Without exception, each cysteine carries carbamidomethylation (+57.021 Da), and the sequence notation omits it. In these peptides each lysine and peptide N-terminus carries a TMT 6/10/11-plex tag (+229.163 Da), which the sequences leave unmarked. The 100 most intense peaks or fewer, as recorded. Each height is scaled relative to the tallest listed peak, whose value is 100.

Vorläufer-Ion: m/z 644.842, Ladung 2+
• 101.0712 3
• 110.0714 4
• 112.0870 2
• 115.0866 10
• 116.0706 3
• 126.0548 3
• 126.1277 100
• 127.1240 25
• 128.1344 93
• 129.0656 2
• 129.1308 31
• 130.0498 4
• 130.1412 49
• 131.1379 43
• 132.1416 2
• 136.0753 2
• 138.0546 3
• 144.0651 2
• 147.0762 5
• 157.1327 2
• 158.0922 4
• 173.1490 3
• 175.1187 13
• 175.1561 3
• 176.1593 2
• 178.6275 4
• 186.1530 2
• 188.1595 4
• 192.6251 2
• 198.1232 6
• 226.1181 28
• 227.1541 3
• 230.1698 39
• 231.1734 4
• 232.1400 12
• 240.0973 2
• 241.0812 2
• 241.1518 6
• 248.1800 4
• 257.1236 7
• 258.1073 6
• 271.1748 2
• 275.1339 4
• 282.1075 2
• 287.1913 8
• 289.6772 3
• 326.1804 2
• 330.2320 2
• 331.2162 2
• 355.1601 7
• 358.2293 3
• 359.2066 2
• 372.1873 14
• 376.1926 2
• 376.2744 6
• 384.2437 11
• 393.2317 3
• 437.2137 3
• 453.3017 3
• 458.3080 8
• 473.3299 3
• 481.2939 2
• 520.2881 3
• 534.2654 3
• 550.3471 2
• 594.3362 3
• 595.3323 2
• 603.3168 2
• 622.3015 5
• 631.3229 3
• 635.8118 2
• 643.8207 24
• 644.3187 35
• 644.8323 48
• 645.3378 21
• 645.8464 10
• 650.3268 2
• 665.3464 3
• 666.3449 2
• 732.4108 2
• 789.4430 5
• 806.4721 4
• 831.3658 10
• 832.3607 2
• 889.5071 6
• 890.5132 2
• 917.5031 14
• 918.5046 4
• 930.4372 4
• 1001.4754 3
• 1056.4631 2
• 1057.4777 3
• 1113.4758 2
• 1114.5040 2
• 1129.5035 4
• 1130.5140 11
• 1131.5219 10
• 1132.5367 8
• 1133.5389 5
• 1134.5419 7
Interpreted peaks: 112.0870 [R-17 immonium], 126.1277 [reporter], 127.1240 [reporter], 128.1344 [reporter], 129.1308 [reporter], 130.1412 [reporter], 131.1379 [reporter], 132.1416 [reporter 13C], 158.0922 [y1-17], 175.1187 [y1], 230.1698 [whole tag], 231.1734 [whole tag 13C], 271.1748 [y2-17], 331.2162 [a1], 458.3080 [y4], 831.3658 [b5], 930.4372 [b6], 1001.4754 [b7]
Suggested sequence: EENNDVALR
Conf.: high, 90%
Molecular formula: C50[13C]4H90N15[15N]O20
Intensity explained: 47%
Cleavages seen: 4 of 8
Neutral mass: 1287.669 Da
Specificity: one end was not made by the enzyme

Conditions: organism=Equus caballus. Experimental condition: material: saliva; mixed conditions: acute abdominal disease and healthy horses with pooled internal standard. Digested with trypsin. Recorded on Q Exactive Plus.